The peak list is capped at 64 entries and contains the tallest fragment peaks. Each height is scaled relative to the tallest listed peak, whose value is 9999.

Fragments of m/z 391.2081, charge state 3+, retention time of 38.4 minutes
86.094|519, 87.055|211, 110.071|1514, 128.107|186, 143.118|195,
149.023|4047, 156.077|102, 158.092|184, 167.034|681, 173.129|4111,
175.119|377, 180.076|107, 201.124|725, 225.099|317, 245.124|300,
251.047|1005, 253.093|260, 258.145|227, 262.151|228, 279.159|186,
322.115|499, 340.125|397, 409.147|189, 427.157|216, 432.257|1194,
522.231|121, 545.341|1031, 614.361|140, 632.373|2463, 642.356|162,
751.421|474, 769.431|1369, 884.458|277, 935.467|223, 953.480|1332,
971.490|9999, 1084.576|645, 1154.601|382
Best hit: SLSDHSLGISR [near certain]
Backbone bonds with an ion: 9 of 10; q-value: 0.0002; From protein: DNA-binding protein inhibitor ID-2 (ID2, Q02363); Taxon: Homo sapiens
Ion assignments: imm(L/I) (86.094) | imm(H) (110.071) | y1-NH3+ (158.092) | a2+ (173.129) | y1+ (175.119) | b2+ (201.124) | int HS (225.099) | y2-NH3+ (245.124) | int DH (253.093) | int SLG (258.145) | y2+ (262.151) | int SDH-H2O (322.115) | int SDH (340.125) | int SDHS (427.157) | y4+ (432.257) | b5-H2O+ (522.231) | y5+ (545.341) | y6-H2O+ (614.361) | y6+ (632.373) | y7-H2O+ (751.421) | y7+ (769.431) | y8+ (884.458) | y9-H2O+ (953.480) | y9+ (971.490) | y10+ (1084.576)

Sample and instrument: This one is from Homo sapiens. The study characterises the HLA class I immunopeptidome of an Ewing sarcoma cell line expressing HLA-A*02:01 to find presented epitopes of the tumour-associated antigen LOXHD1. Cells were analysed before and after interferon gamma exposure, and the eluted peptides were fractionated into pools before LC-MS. Sample details: run type: fraction series; strain: SK-N-MC expressing HLA-A*02:01; material: cells; health: Ewing sarcoma; treatment: untreated; extract: HLA class I peptides (bb7.2 immunoprecipitation); fraction: 4. Take into account that no protease digestion was applied to these peptides. The spectra were recorded on Orbitrap Fusion.